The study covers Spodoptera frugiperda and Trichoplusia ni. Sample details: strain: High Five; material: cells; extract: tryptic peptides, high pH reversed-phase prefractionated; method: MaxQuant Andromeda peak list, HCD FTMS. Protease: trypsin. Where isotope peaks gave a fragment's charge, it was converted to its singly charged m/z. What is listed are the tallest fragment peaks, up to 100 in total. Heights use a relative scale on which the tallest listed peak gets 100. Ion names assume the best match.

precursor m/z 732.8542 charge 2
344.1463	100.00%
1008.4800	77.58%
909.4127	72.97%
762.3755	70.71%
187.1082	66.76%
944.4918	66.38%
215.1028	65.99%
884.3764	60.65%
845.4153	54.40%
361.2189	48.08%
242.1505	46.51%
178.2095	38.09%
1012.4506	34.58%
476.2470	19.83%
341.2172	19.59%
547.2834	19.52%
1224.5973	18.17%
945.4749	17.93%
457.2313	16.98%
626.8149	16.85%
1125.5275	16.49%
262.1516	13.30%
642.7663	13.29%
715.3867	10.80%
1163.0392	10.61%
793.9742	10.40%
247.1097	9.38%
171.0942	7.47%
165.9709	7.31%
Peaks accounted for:
ion	m/z
b3	344.1463
y9	1008.4800
y8	909.4127
y7	762.3755
a2	187.1082
b2	215.1028
y8-CH4SO	845.4153
y3	361.2189
y4	476.2470
y5	547.2834
b4	457.2313
y2	262.1516
int VM(+15.99)	247.1097
Best candidate: DVEIVM(+15.99)SQAN(+0.98)VSR (firm)
Mods: oxidation on M6 and deamidation on N10
Calculated monoisotopic mass: 1463.6926 Da
Precursor error: +0.8 ppm
Share of listed intensity explained: 62%
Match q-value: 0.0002
Measured neutral mass: 1463.694 Da